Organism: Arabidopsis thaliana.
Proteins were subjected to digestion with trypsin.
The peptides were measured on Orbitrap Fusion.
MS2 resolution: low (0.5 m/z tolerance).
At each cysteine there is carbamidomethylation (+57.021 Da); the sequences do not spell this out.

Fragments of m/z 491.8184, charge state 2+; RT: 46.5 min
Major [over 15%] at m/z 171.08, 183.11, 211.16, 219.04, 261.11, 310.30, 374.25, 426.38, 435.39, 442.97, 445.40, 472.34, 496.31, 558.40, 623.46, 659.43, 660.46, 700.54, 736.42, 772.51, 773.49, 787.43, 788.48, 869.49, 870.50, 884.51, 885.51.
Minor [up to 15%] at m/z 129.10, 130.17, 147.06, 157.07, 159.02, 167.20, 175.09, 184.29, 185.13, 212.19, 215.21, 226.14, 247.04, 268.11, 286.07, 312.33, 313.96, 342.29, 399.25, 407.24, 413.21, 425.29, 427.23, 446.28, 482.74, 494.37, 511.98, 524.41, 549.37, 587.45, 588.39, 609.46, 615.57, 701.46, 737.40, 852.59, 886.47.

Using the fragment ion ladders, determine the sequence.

At charge 2+, a precursor m/z of 491.8184 gives a neutral mass of 981.622 Da.

The y series goes from the C-terminus, and its starting value is water plus a proton (19.018):
y1 147.06: +128.04 = K/Q
y2 261.11: +114.05 = N
y3 374.25: +113.14 = L/I
y4 445.40: +71.15 = A
y5 558.40: +113.00 = L/I
y6 659.43: +101.03 = T
y7 772.51: +113.08 = L/I
y8 869.49: +96.98 = P
The last y ion falls 113.14 short of MH+, which corresponds to L/I

b ladder (N-terminus first), start = proton (1.007):
b2 211.16: +210.15 = a gap consistent with L/I + P
b4 425.29: +214.13 = a gap consistent with D + V, or L/I + T
b6 609.46: +184.17 = a gap consistent with A + L/I, or P + S
From the last b ion to the whole peptide (MH+ - H2O): 355.16 = a gap (residues unknown)

The matched peptide reads IPLTLALNK and has a calculated mass of 981.622 Da. Telling L from I or K from Q takes more than these masses.

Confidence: confident, 99%
Fragment annotation: 147.06 (y1), 261.11 (y2), 374.25 (y3), 445.40 (y4), 558.40 (y5), 659.43 (y6), 772.51 (y7), 869.49 (y8), 435.39 (y8++), 211.16 (b2), 425.29 (b4), 609.46 (b6), 129.10 (y1-H2O), 407.24 (b4-H2O), 183.11 (a2), 482.74 (p-H2O++), 446.28 (y4 isotope), 660.46 (y6 isotope), 773.49 (y7 isotope), 870.50 (y8 isotope)